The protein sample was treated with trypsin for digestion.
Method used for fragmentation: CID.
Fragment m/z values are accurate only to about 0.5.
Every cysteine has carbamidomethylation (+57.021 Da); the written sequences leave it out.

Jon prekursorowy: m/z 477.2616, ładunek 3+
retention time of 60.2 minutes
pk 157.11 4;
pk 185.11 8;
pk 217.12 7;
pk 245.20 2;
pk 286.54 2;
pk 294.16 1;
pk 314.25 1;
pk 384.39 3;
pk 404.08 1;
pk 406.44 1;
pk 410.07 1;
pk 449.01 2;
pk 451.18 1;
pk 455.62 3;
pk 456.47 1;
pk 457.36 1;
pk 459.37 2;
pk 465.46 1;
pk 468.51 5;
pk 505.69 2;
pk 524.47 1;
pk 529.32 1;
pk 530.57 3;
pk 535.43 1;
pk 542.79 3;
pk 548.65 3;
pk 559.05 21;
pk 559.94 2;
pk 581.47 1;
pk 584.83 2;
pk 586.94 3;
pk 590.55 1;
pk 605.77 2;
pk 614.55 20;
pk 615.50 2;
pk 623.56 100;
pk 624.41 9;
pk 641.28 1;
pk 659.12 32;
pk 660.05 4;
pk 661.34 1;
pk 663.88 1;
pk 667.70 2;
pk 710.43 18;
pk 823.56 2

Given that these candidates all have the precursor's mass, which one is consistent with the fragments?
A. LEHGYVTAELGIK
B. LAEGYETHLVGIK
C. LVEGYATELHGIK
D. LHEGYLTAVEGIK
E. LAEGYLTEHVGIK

Candidate B. Matches among the b and y ions: 2 for A, 10 for B, 1 for C, 2 for D and 7 for E.

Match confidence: 0.99
Interpreted peaks: y11++ 623.56 | y12++ 659.12 | y10++ 559.05 | y11-H2O++ 614.55 | b2 185.11 | a2 157.11 | y9++ 530.57 | y7++ 384.39 | y8++ 449.01